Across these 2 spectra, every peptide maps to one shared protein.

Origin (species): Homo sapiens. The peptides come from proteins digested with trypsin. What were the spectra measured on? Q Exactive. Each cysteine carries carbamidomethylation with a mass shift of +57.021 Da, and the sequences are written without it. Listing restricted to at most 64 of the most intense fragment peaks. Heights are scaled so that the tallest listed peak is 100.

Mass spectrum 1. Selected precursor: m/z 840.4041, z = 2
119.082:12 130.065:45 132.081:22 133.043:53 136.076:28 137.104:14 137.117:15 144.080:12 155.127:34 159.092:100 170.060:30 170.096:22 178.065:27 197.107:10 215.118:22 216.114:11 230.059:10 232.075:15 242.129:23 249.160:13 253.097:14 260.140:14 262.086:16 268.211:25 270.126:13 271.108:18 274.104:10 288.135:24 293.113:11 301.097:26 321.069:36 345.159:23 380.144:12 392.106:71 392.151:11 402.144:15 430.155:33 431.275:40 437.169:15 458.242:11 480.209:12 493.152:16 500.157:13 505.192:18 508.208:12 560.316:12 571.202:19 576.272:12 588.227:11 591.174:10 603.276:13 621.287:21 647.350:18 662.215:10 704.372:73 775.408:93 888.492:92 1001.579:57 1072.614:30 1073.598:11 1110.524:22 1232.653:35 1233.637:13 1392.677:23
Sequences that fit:
1. WTCCALLAGSEYLK(+8.01) - confident, 99%
Assignments: 133.043 is immonium C(cam), 136.076 is immonium Y, 137.117 is y1-H2O, 155.127 is y1, 159.092 is immonium W, 232.075 is int. CA, 260.140 is a2, 262.086 is int. TC, 268.211 is y2, 270.126 is b2-H2O, 274.104 is int. GSE, 288.135 is b2, 293.113 is int. EY, 321.069 is int. CC, 345.159 is int. CAL, 380.144 is int. SEY, 392.106 is int. CCA, 430.155 is b3-H2O, 431.275 is y3, 437.169 is int. GSEY, 458.242 is int. CALL, 493.152 is int. TCCA, 505.192 is int. CCAL, 560.316 is y4, 647.350 is y5, 704.372 is y6, 775.408 is y7, 888.492 is y8, 1001.579 is y9, 1072.614 is y10, 1232.653 is y11, 1392.677 is y12

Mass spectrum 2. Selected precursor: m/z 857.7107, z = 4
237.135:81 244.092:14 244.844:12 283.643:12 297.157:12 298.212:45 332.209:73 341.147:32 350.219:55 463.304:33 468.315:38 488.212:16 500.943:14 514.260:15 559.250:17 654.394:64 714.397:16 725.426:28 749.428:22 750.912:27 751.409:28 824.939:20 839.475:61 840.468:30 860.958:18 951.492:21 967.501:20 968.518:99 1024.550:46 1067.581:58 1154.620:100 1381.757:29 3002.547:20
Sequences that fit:
1. HVILGTQQFK(+8.01)PNEFASQINLSVENAWGILR(+10.01) - confident, 99%
Assignments: 237.135 is b2, 244.092 is int. NE, 298.212 is y2, 332.209 is b3-H2O, 341.147 is int. PNE, 350.219 is b3, 463.304 is b4, 468.315 is y4, 488.212 is int. PNEF, 500.943 is b13(3+), 559.250 is int. PNEFA, 654.394 is y5, 725.426 is y6, 749.428 is b7, 750.912 is b13(2+), 751.409 is b13(2+)+i, 839.475 is y7, 951.492 is y8-NH3, 967.501 is b17(2+), 968.518 is y8, 1024.550 is b9, 1067.581 is y9, 1154.620 is y10, 1381.757 is y12

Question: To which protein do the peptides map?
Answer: Eukaryotic translation initiation factor 3 subunit D (EIF3D, O15371).

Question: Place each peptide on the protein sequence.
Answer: WTCCALLAGSEYLK (435-448), HVILGTQQFKPNEFASQINLSVENAWGILR (463-492).

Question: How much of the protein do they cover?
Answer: 44 of 548 amino acid residues (8%).